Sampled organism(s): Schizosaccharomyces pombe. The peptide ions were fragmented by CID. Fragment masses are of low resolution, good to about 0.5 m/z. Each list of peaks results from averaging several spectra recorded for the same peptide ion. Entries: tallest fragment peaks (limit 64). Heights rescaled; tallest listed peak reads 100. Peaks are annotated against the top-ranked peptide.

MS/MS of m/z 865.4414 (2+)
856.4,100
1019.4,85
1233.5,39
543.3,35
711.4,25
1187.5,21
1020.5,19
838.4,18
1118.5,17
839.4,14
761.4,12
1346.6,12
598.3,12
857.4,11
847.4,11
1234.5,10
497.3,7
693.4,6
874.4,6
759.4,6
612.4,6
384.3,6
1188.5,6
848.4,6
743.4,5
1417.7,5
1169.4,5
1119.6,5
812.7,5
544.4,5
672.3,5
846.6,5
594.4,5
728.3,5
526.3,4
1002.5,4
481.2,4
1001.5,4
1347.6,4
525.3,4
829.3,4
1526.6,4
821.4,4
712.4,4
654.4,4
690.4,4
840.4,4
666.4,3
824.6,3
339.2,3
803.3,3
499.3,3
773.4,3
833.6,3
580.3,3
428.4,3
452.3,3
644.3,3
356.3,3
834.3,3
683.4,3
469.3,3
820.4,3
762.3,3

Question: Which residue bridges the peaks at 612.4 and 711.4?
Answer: Subtraction gives 99.0, which matches the residue mass of valine (V) (99.1).

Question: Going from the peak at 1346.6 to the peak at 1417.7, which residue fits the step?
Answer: Gap of 71.1 observed, consistent with residue mass 71.0 for alanine (A).

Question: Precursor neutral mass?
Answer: The m/z less the proton mass (1.00728), all multiplied by 2, is 1728.868 Da.

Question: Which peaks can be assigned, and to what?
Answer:
543.3	y6
672.3	y7
759.4	y8
1019.4	y10
1118.5	y11
1233.5	y12
1346.6	y13
1417.7	y14
773.4	y16^2
384.3	b5
497.3	b6
612.4	b7
711.4	b8
874.4	b9
1187.5	b12
1526.6	b16
525.3	y6-18
526.3	y6-17
654.4	y7-18
838.4	y9-18
1001.5	y10-18
1002.5	y10-17
594.4	b7-18
693.4	b8-18
356.3	a5
469.3	a6
683.4	a8
544.4	y6 M+1
712.4	b8 M+1
1020.5	y10 M+1
1119.6	y11 M+1
1188.5	b12 M+1
1234.5	y12 M+1
1347.6	y13 M+1

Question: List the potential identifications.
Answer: IAGAAIDVYPSEPAGNGK, probability 0.99

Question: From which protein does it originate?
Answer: Putative D-3-phosphoglycerate dehydrogenase (SPCC364.07, P87228), residues 302 to 319.

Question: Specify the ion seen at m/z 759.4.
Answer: The peak at m/z 759.4 is the ion y8, which here means the last 8 residues (SEPAGNGK), charge 1+.

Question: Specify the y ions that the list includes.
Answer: y6, y7, y8, y10, y11, y12, y13, y14 and y16.